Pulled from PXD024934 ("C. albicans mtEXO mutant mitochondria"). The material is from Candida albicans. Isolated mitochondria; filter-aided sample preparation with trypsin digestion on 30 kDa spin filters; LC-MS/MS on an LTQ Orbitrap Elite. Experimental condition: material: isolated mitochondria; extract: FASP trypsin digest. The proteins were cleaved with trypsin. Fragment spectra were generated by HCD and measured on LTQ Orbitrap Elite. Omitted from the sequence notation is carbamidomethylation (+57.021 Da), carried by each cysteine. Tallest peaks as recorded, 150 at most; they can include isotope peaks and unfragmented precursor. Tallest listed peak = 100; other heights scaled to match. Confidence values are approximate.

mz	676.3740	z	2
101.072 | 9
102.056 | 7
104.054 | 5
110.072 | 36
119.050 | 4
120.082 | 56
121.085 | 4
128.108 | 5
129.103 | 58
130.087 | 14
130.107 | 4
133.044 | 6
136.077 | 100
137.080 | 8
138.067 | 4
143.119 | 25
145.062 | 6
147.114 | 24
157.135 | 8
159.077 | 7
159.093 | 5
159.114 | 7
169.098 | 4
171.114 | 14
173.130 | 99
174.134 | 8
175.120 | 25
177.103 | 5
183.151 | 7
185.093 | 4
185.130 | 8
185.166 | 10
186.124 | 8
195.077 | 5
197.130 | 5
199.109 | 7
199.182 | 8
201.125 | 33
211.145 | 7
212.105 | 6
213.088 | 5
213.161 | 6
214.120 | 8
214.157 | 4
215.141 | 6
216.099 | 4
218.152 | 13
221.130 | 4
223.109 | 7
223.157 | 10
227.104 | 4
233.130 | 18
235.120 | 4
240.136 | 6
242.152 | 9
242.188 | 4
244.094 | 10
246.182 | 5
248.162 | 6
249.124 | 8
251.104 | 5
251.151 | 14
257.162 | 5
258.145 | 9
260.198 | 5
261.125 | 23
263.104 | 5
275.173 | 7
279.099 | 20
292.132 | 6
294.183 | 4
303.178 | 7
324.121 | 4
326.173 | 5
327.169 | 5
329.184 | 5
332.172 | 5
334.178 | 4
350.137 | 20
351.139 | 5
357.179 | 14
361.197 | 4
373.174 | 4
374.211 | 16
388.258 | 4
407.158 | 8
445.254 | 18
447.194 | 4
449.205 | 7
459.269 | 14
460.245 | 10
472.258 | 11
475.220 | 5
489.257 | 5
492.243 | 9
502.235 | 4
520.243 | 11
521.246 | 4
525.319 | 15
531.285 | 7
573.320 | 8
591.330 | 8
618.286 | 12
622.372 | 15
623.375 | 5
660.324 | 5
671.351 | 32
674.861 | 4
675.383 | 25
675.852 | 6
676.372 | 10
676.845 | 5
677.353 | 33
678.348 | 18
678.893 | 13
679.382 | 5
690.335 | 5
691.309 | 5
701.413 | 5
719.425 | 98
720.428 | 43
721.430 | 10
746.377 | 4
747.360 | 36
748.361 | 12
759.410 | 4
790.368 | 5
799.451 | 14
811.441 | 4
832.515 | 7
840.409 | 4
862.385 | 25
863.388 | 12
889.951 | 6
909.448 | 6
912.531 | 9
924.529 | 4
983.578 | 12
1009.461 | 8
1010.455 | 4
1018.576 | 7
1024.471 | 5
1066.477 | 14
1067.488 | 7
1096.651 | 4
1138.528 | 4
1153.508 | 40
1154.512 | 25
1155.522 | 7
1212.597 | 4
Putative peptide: GLYDAIPPHLQK
Match probability: 0.99
Molecular formula: C63H98N16O17; Calculated mass: 1350.7296 Da; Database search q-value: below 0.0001; Precursor neutral mass: 1350.733 Da; Order taken from the database: G1-L2
Peak identities:
m/z 101.072: Q immonium
m/z 110.072: H immonium
m/z 129.103: y1-H2O
m/z 130.087: y1-NH3
m/z 130.107: y1-H2O 13C
m/z 136.077: Y immonium
m/z 137.080: Y immonium 13C
m/z 143.119: a2
m/z 147.114: y1
m/z 171.114: b2
m/z 257.162: y2-H2O
m/z 258.145: y2-NH3
m/z 275.173: y2
m/z 332.172: PPH internal
m/z 334.178: b3
m/z 350.137: YDA internal
m/z 351.139: YDA internal 13C
m/z 388.258: y3
m/z 449.205: b4
m/z 502.235: b5-H2O
m/z 520.243: b5
m/z 521.246: b5 13C
m/z 525.319: y4
m/z 573.320: PPHLQ internal
m/z 591.330: y10++
m/z 622.372: y5
m/z 623.375: y5 13C
m/z 719.425: y6
m/z 720.428: y6 13C
m/z 721.430: y6 13C2
m/z 832.515: y7
m/z 1018.576: y9